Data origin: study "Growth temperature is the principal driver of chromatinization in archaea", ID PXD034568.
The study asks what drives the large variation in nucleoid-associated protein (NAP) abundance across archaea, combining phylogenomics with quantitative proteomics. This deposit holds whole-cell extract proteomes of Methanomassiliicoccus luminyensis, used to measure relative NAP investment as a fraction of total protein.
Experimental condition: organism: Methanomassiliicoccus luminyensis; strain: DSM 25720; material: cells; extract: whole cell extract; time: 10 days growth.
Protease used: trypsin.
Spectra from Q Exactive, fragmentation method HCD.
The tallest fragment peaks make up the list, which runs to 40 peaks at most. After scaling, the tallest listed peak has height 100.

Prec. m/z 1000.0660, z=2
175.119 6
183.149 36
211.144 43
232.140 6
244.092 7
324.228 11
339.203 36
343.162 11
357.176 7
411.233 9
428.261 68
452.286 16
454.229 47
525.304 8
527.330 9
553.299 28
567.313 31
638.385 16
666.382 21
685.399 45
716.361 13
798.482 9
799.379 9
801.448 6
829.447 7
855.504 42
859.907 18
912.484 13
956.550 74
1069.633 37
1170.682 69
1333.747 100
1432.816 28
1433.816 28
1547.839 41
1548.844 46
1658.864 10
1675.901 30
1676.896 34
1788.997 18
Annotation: no assignments
Top hit: unidentified
Measured neutral mass: 1998.117 Da